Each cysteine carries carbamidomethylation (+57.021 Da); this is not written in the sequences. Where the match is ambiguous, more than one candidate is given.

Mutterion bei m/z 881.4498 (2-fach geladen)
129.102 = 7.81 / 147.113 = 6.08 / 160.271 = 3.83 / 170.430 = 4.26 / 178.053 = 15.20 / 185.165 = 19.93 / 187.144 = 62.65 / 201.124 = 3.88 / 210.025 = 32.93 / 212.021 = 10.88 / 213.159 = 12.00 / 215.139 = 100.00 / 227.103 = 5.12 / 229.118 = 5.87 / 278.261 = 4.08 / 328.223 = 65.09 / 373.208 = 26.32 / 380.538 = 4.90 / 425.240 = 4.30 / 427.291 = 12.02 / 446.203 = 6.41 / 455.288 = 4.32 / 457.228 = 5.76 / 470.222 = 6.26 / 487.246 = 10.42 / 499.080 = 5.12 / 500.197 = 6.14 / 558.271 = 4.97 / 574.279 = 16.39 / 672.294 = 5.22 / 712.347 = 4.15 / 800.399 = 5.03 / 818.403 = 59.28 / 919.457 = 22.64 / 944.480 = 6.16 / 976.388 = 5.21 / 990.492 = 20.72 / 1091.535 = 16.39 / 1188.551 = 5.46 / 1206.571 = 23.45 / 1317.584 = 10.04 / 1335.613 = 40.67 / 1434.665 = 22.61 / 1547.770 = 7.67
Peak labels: b2 at 215.14, b3 at 328.22, a2 at 187.14, y7 at 818.40, y12 at 1335.61, y3 at 373.21, y11 at 1206.57, y8 at 919.46, y13 at 1434.67, y9 at 990.49, internal-LV-CO at 185.17, y5 at 574.28, y10 at 1091.54, b4 at 427.29, internal-LV at 213.16, y4 at 487.25, y12-H2O at 1317.58, y1-H2O at 129.10, y14 at 1547.77, internal-PFSN at 446.20, y4-NH3 at 470.22, b9 at 944.48, y1 at 147.11, internal-VE at 229.12, internal-LVED at 457.23, y11-H2O at 1188.55, internal-PE at 227.10, y7-H2O at 800.40, internal-LLVE at 455.29, internal-VE-CO at 201.12
ID: TLLVEDTATPFSNPEK
How sure: 99%
Modifications: none; Elemental formula: C78H124N18O28; Calculated mass: 1760.8832 Da; Precursor mass error: +1.0 ppm; Share of listed intensity explained: 85%; Bonds covered: 12 of 15; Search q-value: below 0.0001; From protein: TRUD domain-containing protein (LtaPh_1112700, A0A640KAZ6); Taxon: Leishmania tarentolae; Observed mass: 1760.885 Da

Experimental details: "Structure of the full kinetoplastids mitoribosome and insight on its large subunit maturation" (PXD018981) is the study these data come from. Organisms in this study: Leishmania tarentolae and Trypanosoma cruzi cruzi. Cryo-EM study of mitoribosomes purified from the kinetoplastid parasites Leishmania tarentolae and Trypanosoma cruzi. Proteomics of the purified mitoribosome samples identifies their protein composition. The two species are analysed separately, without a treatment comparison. Enzymatic digestion was performed using trypsin. Data were collected with HCD fragmentation on Q Exactive.